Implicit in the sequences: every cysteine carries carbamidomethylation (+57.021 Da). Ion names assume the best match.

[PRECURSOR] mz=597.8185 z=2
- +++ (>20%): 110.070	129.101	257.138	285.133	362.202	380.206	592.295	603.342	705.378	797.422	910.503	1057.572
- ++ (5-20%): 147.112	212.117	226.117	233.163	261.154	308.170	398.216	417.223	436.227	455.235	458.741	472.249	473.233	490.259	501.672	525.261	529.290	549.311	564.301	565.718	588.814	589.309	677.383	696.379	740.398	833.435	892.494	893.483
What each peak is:
147.112 y1 +K
261.154 y2 +N
362.202 y3 +T
490.259 y4 +Q
603.342 y5 +L
740.398 y6 +H
797.422 y7 +G
910.503 y8 +I
1057.572 y9 +F
529.290 y9^2
285.133 b2 +HF
398.216 b3 +I
455.235 b4 +G
592.295 b5 +H
705.378 b6 +L
833.435 b7 +Q
417.223 b7^2
129.101 y1-H2O
472.249 y4-H2O
473.233 y4-NH3
892.494 y8-H2O
893.483 y8-NH3
380.206 b3-H2O
458.741 b8-H2O^2
257.138 a2
564.301 a5
677.383 a6
588.814 precursor-H2O^2
589.309 precursor-NH3^2
308.170 internal IGH
436.227 internal GHLQ
110.070 immonium H
Leading candidate: HFIGHLQTNK, very high
Mods: none | Share of listed intensity explained: 93% | Bond coverage: 9 of 9 | Taxon: Flavobacterium johnsoniae | Order taken from the database: none

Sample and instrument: Organism: Flavobacterium johnsoniae UW101. Experimental condition: strain: UW101; material: soluble fraction; extract: SDS-PAGE gel bands, trypsin digest. Digested with trypsin. Run on Orbitrap Fusion Lumos.